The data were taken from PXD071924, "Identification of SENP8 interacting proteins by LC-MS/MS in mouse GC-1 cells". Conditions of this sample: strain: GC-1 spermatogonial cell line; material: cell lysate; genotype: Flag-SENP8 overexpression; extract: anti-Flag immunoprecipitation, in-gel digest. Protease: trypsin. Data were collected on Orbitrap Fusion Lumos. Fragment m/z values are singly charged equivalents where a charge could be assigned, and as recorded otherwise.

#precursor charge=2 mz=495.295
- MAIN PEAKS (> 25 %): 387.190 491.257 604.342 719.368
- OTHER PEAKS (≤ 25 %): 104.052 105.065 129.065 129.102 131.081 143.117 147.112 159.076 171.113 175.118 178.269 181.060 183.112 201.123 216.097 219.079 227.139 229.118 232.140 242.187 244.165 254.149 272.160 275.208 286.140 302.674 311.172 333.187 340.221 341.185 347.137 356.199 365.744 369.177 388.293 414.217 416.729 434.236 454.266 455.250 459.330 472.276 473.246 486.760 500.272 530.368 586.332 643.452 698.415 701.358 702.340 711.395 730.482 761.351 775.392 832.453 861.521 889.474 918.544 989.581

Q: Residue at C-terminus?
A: That is lysine (K).

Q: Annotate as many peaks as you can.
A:
  147.112 y1+ +K
  275.208 y2+ +K
  388.293 y3+ +L
  459.330 y4+ +A
  530.368 y5+ +A
  643.452 y6+ +L
  730.482 y7+ +S
  365.744 y7++
  861.521 y8+ +M
  918.544 y9+ +G
  129.065 b2+ +AG
  347.137 b4+ +MS
  129.102 y1-H2O+
  989.581 prec+
  104.052 imm. M

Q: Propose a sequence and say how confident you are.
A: AGMSLAALKK (0.99)

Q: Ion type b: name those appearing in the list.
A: b2 and b4.

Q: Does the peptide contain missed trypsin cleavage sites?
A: 1 (after K9).

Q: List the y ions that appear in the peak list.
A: y1, y2, y3, y4, y5, y6, y7, y8 and y9.

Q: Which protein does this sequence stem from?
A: Histone H1t (H1-6, Q07133), residues 57 to 66 (other genes whose proteins hold it: 1).